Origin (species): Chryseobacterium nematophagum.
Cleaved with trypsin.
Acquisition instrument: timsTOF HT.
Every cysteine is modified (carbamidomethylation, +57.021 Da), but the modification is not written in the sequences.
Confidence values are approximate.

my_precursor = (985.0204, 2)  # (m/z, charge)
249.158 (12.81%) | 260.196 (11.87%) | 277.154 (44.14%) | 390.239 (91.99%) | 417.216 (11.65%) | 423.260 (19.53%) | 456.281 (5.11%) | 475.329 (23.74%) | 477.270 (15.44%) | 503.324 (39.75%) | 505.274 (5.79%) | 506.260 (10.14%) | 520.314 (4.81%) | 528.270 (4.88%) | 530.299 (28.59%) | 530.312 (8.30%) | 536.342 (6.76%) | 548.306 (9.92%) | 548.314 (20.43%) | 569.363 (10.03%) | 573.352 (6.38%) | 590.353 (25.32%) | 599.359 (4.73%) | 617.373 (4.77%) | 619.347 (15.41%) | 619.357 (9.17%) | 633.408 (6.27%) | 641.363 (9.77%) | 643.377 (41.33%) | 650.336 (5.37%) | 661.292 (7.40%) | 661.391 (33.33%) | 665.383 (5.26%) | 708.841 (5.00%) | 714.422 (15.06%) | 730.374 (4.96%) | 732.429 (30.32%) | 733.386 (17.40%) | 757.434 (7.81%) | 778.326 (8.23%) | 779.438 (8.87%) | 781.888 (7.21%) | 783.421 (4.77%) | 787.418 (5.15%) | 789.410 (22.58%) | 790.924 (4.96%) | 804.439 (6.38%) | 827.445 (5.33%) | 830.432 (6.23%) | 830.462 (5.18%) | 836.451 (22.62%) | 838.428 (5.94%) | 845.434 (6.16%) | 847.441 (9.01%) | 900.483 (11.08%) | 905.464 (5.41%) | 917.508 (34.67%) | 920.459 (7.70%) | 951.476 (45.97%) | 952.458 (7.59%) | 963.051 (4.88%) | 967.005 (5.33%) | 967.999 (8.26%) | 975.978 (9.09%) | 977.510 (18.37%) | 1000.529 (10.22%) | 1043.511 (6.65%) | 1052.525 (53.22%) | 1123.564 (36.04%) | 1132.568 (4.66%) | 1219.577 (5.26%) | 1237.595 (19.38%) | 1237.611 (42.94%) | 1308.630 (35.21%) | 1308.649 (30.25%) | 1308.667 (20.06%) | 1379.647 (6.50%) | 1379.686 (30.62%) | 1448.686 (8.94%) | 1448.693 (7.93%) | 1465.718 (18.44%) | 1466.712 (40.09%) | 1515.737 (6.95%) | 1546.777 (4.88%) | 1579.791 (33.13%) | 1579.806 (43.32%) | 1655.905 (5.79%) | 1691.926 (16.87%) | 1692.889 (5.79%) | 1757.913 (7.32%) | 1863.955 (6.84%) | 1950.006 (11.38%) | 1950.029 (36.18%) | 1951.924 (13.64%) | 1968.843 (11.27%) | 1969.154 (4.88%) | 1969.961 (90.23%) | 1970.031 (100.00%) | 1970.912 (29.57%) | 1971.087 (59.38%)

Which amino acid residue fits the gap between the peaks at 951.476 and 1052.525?
The peaks are 101.049 apart, matching threonine (T) with residue mass 101.048.

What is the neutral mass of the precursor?
1968.026 Da [(m/z − 1.00728) × 2].

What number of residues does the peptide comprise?
The peptide has 18 residues.

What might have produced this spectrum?
- YLIISAANATN(deam)GNELYIK [99%]

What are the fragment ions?
y2 = 260.196; y3 = 423.260; y4 = 536.342; y5 = 665.383; y6 = 779.438; y7 = 836.451; y8 = 951.476; y9 = 1052.525; y10 = 1123.564; y11 = 1237.611; y12 = 1308.649; y13 = 1379.686; y14 = 1466.712; y15 = 1579.791; y16 = 1692.889; b2 = 277.154; b3 = 390.239; b4 = 503.324; b5 = 590.353; b6 = 661.391; b7 = 732.429; b9 = 917.508; b15 = 1546.777; y11-H2O = 1219.577; y14-H2O = 1448.693; y15-NH3^2 = 781.888; y16-NH3^2 = 838.428; b6-H2O = 643.377; b7-H2O = 714.422; b9-NH3 = 900.483; a2 = 249.158; a4 = 475.329